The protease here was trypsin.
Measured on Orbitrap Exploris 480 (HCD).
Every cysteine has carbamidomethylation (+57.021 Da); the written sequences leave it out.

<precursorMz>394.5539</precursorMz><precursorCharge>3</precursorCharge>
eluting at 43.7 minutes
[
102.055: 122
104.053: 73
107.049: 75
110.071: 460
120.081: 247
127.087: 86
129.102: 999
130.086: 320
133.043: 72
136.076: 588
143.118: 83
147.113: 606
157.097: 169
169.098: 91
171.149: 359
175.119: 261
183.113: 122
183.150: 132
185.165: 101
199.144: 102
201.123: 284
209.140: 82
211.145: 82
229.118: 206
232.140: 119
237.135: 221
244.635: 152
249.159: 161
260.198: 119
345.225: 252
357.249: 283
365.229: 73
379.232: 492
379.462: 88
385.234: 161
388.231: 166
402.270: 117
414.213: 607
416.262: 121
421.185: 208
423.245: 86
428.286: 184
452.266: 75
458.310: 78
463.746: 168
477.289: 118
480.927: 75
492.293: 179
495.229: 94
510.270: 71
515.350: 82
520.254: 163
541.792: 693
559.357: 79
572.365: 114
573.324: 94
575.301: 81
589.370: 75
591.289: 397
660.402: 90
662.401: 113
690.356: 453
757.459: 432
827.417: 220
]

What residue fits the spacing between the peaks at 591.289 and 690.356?
Gap: 99.067 | Match: valine (V) | Residue mass: 99.068

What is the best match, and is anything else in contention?
VGVVHVAVGGCK (99%)

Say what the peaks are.
110.071 immonium H; 129.102 a2; 130.086 y1-NH3; 133.043 immonium C(cam); 147.113 y1; 157.097 b2; 171.149 int VV-CO; 199.144 int VV; 209.140 int VH-CO; 237.135 int VH; 414.213 y8++; 421.185 y4; 463.746 y9++; 492.293 b5; 520.254 y5; 541.792 y11++; 591.289 y6; 662.401 b7; 690.356 y7; 827.417 y8

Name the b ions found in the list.
b2, b5 and b7.

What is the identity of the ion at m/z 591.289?
The ion observed at m/z 591.289 is y6. It represents the last 6 residues (AVGGCK), charge 1+.